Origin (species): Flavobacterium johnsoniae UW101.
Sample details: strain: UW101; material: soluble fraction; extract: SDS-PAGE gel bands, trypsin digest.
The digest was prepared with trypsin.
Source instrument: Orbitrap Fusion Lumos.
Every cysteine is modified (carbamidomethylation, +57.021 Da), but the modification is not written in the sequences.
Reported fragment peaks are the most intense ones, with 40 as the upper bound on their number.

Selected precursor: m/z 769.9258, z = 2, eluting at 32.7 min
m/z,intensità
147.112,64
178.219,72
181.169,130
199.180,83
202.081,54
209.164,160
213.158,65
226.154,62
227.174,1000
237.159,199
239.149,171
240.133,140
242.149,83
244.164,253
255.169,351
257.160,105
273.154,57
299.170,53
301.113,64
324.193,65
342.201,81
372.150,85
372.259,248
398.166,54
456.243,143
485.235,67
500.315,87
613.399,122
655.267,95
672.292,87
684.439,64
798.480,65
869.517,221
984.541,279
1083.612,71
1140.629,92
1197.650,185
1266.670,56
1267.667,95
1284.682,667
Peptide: (ac)-VLSGGVDANALQKPK - 70%
Precursor neutral mass: 1537.837 Da
Fragment ions: y1 147.112; int SGG 202.081; y2-18 226.154; a2 227.174; b2-18 237.159; int LQ 242.149; y2 244.164; b2 255.169; int QK 257.160; int NAL 299.170; int DAN 301.113; b3-18 324.193; b3 342.201; int DANA 372.150; y3 372.259; b5 456.243; y4 500.315; y5 613.399; y6 684.439; y7 798.480; y8 869.517; y9 984.541; y10 1083.612; y11 1140.629; y12 1197.650; y13-18 1266.670; y13-17 1267.667; y13 1284.682